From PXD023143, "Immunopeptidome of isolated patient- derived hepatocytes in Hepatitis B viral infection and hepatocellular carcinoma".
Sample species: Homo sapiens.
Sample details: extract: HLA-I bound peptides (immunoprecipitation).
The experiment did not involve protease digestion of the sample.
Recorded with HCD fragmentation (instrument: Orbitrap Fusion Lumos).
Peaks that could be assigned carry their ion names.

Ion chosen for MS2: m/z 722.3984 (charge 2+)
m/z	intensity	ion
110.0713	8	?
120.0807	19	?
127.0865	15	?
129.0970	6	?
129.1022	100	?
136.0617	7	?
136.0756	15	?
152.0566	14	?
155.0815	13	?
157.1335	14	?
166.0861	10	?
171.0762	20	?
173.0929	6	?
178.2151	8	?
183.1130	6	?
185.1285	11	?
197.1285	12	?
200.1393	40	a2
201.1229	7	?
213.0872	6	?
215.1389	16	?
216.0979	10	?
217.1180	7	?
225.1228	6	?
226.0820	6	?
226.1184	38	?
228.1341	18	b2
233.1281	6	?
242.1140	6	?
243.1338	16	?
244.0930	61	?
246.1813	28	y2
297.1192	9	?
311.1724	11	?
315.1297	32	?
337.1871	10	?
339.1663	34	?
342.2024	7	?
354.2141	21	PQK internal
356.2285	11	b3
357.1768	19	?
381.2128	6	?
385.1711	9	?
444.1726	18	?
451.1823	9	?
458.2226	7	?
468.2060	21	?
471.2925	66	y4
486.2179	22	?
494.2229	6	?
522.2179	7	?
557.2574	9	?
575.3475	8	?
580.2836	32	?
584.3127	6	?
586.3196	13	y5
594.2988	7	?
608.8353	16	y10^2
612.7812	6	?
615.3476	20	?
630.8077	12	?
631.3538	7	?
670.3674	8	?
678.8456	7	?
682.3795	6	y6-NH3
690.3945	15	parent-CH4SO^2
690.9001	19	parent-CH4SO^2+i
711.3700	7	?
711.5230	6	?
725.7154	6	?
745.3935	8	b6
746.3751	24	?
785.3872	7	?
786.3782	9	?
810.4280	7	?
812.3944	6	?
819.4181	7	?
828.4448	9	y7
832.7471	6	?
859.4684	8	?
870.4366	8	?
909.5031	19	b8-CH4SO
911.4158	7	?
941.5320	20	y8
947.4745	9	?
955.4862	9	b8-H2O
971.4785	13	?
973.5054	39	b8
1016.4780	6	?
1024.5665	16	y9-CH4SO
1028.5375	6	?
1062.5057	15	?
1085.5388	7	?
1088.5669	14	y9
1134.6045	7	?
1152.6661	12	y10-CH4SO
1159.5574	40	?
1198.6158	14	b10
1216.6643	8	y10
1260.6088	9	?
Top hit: NIKM(+15.99)LEIDPQKV 99%
Theoretical neutral mass: 1442.7803 Da; Matched intensity: 29%; Bonds covered: 8 of 11; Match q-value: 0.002; Taxon: Homo sapiens; Neutral mass: 1442.782 Da